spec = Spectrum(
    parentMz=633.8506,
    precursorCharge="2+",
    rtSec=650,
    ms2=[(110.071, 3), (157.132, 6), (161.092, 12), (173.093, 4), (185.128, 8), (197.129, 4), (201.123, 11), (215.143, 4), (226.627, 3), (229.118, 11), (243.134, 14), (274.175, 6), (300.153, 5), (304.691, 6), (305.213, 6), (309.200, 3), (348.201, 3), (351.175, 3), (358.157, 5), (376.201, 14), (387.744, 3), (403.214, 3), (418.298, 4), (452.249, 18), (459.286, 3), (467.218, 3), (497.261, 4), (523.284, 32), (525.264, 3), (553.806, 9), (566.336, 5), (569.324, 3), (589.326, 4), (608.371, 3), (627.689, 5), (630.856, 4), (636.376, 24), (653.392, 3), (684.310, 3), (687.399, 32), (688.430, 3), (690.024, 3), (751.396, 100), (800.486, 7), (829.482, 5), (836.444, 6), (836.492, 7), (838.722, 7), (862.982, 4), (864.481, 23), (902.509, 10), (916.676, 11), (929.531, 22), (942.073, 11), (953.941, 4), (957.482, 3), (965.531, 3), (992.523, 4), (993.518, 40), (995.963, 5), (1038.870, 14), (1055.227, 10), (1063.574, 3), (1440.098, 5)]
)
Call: (tmtpro)-M(ox)ALDIEIAA
Match confidence: 0.99
Mods: a TMTpro tag on the N-terminus and oxidation on M1
Theoretical neutral mass: 1265.6862 Da
Precursor mass error: +0.4 ppm
Share of listed intensity explained: 57%
Precursor neutral mass: 1265.687 Da
Termini: one end was not made by the enzyme
Fragment matches:
int. AL-28	157.132
y2	161.092
int. AL	185.128
int. LD-28	201.123
int. LD	229.118
int. IE	243.134
y3	274.175
int. ALD	300.153
tag ion	305.213
int. DIE	358.157
y4	403.214
b1	452.249
b2-64	459.286
b2	523.284
a3	608.371
b4-64	687.399
b4	751.396
b5-64	800.486
b5	864.481
a6	965.531
b6	993.518

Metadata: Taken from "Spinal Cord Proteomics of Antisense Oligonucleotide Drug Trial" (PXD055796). Derived from Homo sapiens. Sample details: run type: fraction series; material: spinal cord tissue; extract: high-pH reversed-phase peptide fraction; fraction: 56. Proteins were digested with trypsin. Spectra from Orbitrap Astral, fragmentation method HCD.